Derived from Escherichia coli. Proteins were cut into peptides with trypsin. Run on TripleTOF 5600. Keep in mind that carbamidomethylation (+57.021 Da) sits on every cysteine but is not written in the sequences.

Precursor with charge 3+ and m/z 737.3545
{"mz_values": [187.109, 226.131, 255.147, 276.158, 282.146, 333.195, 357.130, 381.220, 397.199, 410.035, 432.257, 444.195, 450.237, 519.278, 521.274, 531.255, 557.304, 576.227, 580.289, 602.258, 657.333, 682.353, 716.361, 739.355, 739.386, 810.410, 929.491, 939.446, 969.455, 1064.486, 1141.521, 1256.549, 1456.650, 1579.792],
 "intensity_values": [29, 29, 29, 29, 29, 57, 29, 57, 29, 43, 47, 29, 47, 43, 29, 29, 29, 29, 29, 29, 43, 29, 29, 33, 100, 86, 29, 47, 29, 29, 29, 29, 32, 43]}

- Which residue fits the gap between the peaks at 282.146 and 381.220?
  Peak-to-peak difference 99.074; matches valine (V), residue mass 99.068.

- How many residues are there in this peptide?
  Peptide length = 22 residues.

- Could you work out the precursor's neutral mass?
  A neutral mass of 2209.042 Da follows from (m/z − 1.00728) × 3.

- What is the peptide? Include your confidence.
  (-17.03)-QAVVSAQSSLDAMEAGYSVGTR, almost certain, 99%

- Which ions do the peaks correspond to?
  int(VS) 187.109, b3 282.146, y3 333.195, b4 381.220, y8-NH3++ 397.199, y4 432.257, b5-H2O 450.237, b6-H2O 521.274, y6 682.353, y7 739.386, y8 810.410, y9 939.446, y11 1141.521, y12 1256.549, y14 1456.650

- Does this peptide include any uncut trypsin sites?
  No missed cleavages.

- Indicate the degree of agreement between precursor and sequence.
  Expected m/z 737.3513; deviation +4.3 ppm.

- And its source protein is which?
  Outer membrane protein TolC (tolC, P02930), residues 368 to 389.

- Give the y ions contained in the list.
  y3, y4, y6, y7, y8, y9, y11, y12 and y14.